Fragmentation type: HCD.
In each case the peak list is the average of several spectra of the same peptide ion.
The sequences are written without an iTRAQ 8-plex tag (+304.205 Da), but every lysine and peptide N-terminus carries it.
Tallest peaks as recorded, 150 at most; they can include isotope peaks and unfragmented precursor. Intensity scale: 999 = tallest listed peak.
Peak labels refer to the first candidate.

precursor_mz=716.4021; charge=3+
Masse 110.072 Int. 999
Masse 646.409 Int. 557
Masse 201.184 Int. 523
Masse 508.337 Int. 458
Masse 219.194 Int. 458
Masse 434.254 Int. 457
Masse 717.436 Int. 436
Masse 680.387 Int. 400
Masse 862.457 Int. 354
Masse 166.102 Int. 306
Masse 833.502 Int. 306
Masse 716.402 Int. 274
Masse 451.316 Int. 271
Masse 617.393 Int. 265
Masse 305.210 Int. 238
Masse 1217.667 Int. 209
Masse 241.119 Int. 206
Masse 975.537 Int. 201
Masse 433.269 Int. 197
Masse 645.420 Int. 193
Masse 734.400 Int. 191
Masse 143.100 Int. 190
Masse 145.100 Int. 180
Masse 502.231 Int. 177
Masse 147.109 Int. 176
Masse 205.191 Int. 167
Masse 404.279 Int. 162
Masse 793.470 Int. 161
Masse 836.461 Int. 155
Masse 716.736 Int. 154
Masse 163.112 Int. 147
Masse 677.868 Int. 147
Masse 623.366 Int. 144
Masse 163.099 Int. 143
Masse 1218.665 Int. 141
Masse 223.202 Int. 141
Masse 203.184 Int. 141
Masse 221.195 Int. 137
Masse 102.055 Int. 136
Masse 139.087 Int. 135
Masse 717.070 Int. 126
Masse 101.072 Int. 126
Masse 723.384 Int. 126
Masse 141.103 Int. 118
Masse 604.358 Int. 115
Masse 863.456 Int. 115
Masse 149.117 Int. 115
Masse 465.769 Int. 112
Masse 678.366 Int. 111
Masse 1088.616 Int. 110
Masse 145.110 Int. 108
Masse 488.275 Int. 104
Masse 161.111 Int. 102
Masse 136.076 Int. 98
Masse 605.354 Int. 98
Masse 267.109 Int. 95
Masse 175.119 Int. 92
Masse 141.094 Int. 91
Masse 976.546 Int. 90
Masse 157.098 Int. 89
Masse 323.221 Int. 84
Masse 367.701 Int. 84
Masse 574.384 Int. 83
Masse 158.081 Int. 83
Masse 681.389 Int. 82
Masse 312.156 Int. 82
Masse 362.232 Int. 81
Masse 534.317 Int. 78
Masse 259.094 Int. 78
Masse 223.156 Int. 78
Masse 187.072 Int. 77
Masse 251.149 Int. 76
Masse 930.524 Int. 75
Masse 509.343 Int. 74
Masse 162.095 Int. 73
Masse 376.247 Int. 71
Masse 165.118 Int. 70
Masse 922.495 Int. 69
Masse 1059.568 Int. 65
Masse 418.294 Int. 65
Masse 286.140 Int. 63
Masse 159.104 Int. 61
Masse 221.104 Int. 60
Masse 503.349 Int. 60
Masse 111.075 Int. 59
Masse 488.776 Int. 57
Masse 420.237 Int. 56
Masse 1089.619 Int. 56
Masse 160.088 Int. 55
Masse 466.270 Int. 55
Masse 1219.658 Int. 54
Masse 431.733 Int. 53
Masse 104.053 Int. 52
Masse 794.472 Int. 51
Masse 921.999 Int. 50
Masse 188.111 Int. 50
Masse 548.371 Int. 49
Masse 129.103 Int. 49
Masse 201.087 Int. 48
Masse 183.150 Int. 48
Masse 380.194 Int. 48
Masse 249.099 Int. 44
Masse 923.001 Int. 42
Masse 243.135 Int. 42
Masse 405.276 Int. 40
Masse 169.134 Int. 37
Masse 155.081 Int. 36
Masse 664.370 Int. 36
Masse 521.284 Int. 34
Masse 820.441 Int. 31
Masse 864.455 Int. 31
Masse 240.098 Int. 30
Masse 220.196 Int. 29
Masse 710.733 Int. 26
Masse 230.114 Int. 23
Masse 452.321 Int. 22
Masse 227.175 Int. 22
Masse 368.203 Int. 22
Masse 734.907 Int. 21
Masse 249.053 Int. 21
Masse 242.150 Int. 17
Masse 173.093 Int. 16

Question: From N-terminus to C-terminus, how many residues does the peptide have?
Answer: The peptide is 15 residues long.

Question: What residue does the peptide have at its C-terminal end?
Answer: Lysine [K].

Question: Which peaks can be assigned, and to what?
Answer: 451.316 [y1 +K], 508.337 [y2 +G], 623.366 [y3 +N[Deamidated]], 680.387 [y4 +G], 793.470 [y5 +L], 930.524 [y6 +H], 465.769 [y6(2+)], 1059.568 [y7 +E], 362.232 [b1 +G], 433.269 [b2 +A], 534.317 [b3 +T], 605.354 [b4 +A], 734.400 [b5 +E], 862.457 [b6 +Q], 975.537 [b7 +L], 1088.616 [b8 +L], 1217.667 [b9 +E], 677.868 [b10(2+) +H], 820.441 [b13(2+) +LGN[Deamidated]], 521.284 [y7-18(2+)], 405.276 [a2], 710.733 [prec-17(3+)], 716.402 [prec(3+)], 286.140 [internal-LGN[Deamidated]], 380.194 [internal-LEH], 101.072 [imm. Q], 102.055 [imm. E], 110.072 [imm. H], 305.210 [intact tag], 111.075 [imm. H M+1], 452.321 [y1 M+1], 466.270 [y6(2+) M+1], 509.343 [y2 M+1], 678.366 [b10(2+) M+1], 681.389 [y4 M+1], 716.736 [prec(3+) M+1], 717.070 [prec(3+) M+2], 794.472 [y5 M+1], 863.456 [b6 M+1], 864.455 [b6 M+2], 976.546 [b7 M+1], 1089.619 [b8 M+1], 1218.665 [b9 M+1], 1219.658 [b9 M+2]

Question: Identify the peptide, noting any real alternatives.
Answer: GATAEQLLEHLGN[Deamidated]GK
How sure: high

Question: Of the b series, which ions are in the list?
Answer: b1, b2, b3, b4, b5, b6, b7, b8, b9, b10 and b13.

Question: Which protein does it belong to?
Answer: Dihydrofolate synthase/folylpolyglutamate synthase (folC, P08192), residues 362 to 376.

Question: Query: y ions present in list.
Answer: y1, y2, y3, y4, y5, y6 and y7.

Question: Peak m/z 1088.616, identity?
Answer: Peak at m/z 1088.616, assigned b8: the first 8 residues (GATAEQLL), charge 1+.